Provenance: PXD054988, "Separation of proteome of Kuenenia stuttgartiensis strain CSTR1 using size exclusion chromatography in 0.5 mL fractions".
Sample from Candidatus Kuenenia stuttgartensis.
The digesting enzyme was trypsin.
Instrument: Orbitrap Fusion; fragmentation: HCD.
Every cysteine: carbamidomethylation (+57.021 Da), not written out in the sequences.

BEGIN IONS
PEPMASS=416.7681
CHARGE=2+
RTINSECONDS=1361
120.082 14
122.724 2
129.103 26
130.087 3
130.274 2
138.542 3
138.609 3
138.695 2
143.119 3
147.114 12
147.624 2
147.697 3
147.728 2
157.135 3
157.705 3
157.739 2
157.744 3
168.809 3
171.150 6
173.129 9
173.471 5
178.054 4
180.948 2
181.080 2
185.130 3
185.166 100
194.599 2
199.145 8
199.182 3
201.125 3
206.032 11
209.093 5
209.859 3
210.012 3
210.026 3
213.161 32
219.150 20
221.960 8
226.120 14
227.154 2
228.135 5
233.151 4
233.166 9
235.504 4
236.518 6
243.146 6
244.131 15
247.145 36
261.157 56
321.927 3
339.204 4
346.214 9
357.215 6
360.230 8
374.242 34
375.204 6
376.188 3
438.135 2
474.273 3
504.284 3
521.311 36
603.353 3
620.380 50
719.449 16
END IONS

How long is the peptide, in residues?
Its length is 7 residues.

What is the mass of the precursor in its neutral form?
In daltons, 831.522, from (m/z − 1.00728) × 2.

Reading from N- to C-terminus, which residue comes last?
Lysine (K)

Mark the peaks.
147.114 y(1) +K; 261.157 y(2) +N; 374.242 y(3) +L; 521.311 y(4) +F; 620.380 y(5) +V; 719.449 y(6) +V; 360.230 y(6) 2+; 213.161 b(2) +IV; 129.103 y(1)-H2O; 130.087 y(1)-NH3; 243.146 y(2)-H2O; 244.131 y(2)-NH3; 357.215 y(3)-NH3; 504.284 y(4)-NH3; 603.353 y(5)-NH3; 185.166 a(2); 171.150 internal VV-CO; 199.145 internal VV; 219.150 internal VF-CO; 228.135 internal LN; 247.145 internal VF; 346.214 internal VVF; 375.204 internal FLN; 474.273 internal VFLN; 120.082 Imm-F

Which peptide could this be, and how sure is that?
IVVFLNK
P(correct): 99%

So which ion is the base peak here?
m/z 185.166 corresponds to a(2), i.e. the first 2 residues (IV), charge 1+, minus CO.

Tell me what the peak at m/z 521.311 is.
The identity of the m/z 521.311 peak is y(4): the last 4 residues (FLNK), charge 1+.